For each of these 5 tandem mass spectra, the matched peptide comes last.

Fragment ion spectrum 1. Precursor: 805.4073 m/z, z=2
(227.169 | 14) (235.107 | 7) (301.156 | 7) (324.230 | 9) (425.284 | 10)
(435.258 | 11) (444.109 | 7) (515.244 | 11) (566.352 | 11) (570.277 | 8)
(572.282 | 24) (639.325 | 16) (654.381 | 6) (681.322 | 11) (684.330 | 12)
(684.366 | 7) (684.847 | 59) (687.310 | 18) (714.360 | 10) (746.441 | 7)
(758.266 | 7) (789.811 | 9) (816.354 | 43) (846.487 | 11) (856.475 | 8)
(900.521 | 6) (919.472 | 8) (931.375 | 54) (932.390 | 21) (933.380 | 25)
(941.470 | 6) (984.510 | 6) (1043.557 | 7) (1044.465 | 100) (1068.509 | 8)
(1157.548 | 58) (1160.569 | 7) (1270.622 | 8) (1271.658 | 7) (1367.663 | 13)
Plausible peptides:
* IEPLLIDEDYYAR (confidence 0.99)
Theoretical neutral mass: 1608.8035 Da | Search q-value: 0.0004 | From protein: Splicing factor 3B subunit 1 (Sf3b1, Q99NB9) | Order not shown by the fragments: I1-E2, Y10-R13
What each peak is:
m/z 235.107: int(YA)
m/z 324.230: int(PLL)
m/z 435.258: b4-H2O
m/z 566.352: b5
m/z 570.277: y9-H2O^2+
m/z 572.282: y4
m/z 687.310: y5
m/z 816.354: y6
m/z 931.375: y7
m/z 1044.465: y8
m/z 1157.548: y9
m/z 1270.622: y10
m/z 1367.663: y11

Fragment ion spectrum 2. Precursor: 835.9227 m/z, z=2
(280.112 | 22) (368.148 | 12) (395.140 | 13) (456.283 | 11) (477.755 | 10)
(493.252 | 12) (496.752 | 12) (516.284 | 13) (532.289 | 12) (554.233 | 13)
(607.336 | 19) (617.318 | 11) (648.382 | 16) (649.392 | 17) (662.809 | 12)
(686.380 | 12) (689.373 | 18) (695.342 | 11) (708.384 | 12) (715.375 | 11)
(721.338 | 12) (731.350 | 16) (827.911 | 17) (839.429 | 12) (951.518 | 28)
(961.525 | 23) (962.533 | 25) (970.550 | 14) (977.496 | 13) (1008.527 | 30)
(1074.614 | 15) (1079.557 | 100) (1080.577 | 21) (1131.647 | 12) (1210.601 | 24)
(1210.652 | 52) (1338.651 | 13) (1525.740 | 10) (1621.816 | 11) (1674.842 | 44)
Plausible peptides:
* GGHLQLTMLGAMQVSQ (confidence 0.85)
Theoretical neutral mass: 1669.8280 Da | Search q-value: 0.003 | Order not shown by the fragments: G1-Q5, L6-L9, V14-Q16
What each peak is:
m/z 456.283: int(LQLT)
m/z 493.252: b5
m/z 689.373: b7-H2O
m/z 951.518: b9
m/z 1008.527: b10
m/z 1079.557: b11
m/z 1210.601: b12
m/z 1338.651: b13

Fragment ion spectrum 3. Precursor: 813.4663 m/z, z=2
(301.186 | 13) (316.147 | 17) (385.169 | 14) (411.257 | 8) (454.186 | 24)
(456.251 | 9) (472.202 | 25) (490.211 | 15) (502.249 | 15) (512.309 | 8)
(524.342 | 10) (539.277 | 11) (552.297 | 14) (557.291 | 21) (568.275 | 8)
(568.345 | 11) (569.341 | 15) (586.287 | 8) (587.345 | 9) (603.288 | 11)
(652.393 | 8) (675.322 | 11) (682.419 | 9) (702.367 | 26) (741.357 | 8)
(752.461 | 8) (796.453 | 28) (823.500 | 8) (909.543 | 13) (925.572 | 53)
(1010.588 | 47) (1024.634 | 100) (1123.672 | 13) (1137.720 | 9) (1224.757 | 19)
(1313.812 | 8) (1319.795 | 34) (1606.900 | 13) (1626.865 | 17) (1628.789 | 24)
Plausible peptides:
* GFTPVLTLEVPVAPGK with an M+1 precursor (confidence 0.90)
Theoretical neutral mass: 1623.9236 Da | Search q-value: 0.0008 | From protein: Sperm head and tail associated protein (Nsun4, C4P6S0) | Order not shown by the fragments: G1-T3, P4-V5, E9-V10, P11-A13, P14-K16
What each peak is:
m/z 301.186: y3
m/z 411.257: int(TPVL)
m/z 524.342: int(PVLTL)
m/z 568.345: y6
m/z 796.453: y8
m/z 909.543: y9
m/z 1010.588: y10
m/z 1123.672: y11
m/z 1319.795: y13

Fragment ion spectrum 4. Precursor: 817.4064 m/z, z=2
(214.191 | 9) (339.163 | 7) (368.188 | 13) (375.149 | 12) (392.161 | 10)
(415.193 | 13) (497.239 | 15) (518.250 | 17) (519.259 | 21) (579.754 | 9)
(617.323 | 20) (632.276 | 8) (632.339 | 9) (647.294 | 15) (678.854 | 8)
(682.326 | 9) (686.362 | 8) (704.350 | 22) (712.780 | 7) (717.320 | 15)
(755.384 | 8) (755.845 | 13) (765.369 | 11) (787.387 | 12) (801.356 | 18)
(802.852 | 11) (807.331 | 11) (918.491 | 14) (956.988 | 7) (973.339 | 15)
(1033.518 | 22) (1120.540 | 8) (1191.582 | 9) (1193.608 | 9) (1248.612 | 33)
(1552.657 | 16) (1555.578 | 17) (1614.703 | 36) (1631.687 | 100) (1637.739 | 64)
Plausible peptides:
* VNTAGASDTLSVN[Deamidated]GQAK (confidence 0.95)
Theoretical neutral mass: 1632.7955 Da | From protein: Golgi resident protein GCP60 (Acbd3, Q8BMP6) | Order not shown by the fragments: V1-A4, T9-L10, N13-K17
What each peak is:
m/z 368.188: b4-H2O
m/z 375.149: int(ASDT)
m/z 497.239: b6-NH3
m/z 518.250: y5
m/z 617.323: y6
m/z 704.350: y7
m/z 918.491: y9
m/z 1033.518: y10
m/z 1120.540: y11
m/z 1191.582: y12
m/z 1248.612: y13

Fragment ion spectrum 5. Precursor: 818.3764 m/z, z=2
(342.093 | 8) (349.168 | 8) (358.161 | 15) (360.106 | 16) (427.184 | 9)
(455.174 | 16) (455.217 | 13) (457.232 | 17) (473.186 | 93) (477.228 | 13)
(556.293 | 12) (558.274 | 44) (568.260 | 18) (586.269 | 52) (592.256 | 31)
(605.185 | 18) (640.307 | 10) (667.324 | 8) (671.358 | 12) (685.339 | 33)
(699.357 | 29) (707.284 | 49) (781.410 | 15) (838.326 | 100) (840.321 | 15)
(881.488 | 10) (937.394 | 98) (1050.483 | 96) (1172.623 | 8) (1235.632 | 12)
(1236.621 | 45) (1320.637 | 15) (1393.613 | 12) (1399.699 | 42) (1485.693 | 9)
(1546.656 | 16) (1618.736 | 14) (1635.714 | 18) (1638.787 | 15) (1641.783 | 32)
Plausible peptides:
* LEDDILVMDDQN[Deamidated]SK (confidence 0.90)
Theoretical neutral mass: 1634.7345 Da | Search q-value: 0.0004 | From protein: Myosin-11 (Myh11, O08638) | Order not shown by the fragments: L1-E2, N12-K14
What each peak is:
m/z 342.093: int(EDD-H2O)
m/z 349.168: y3
m/z 358.161: b3
m/z 360.106: int(EDD)
m/z 455.174: b4-H2O
m/z 457.232: int(DDIL)
m/z 473.186: b4
m/z 477.228: y4
m/z 558.274: a5
m/z 568.260: b5-H2O
m/z 586.269: b5
m/z 592.256: y5
m/z 671.358: a6
m/z 699.357: b6
m/z 707.284: y6
m/z 838.326: y7
m/z 937.394: y8
m/z 1050.483: y9
m/z 1393.613: y12

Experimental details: The sample originates from Mus musculus. The digesting enzyme was trypsin. Acquisition was done on timsTOF Pro. Multiply charged fragments may be listed at their singly charged m/z, since the data were charge-deconvoluted.